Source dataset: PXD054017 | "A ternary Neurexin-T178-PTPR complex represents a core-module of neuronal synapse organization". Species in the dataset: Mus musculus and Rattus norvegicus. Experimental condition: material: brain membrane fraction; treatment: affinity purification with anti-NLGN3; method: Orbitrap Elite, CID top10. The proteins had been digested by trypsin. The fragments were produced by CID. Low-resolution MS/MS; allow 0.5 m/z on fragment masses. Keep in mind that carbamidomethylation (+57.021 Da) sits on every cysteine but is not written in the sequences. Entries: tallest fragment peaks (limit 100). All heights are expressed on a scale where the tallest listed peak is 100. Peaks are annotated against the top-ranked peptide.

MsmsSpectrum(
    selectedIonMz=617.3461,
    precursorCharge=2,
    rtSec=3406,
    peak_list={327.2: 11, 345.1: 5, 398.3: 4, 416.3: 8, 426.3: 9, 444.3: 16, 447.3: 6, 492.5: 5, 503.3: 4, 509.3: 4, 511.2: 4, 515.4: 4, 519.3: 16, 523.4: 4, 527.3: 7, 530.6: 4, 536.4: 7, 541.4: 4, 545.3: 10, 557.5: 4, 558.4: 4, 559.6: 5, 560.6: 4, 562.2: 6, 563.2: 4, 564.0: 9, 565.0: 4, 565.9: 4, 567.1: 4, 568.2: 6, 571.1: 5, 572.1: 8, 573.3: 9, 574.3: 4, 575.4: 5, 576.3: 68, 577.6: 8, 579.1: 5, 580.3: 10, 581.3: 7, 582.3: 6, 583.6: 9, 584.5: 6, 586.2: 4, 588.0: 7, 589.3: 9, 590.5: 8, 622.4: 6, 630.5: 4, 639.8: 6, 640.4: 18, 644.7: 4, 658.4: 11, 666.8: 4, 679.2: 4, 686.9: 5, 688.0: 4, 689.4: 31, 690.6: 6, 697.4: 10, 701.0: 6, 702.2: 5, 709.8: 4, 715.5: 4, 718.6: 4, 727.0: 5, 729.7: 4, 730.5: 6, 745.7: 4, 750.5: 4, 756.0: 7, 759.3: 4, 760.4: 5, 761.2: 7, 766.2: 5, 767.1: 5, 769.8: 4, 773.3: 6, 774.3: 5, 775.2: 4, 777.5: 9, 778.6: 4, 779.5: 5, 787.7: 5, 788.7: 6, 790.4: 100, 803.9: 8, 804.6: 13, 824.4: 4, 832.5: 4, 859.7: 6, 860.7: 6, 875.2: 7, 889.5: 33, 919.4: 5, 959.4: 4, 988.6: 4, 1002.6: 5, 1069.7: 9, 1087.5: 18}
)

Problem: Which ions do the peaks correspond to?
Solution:
y4 519.3
y5 576.3
y6 689.4
y7 790.4
y8 889.5
y9 1002.6
b5 444.3
b6 545.3
b7 658.4
b10 988.6
b11 1087.5
b4-H2O 327.2
b5-H2O 426.3
b6-H2O 527.3
b7-H2O 640.4
b8-H2O 697.4
a5 416.3
y6 isotope 690.6

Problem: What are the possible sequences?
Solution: SGSLVTLGCLVK (0.99)

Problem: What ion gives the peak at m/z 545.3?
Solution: The peak at m/z 545.3 comes from b6, that is, the first 6 residues (SGSLVT), charge 1+.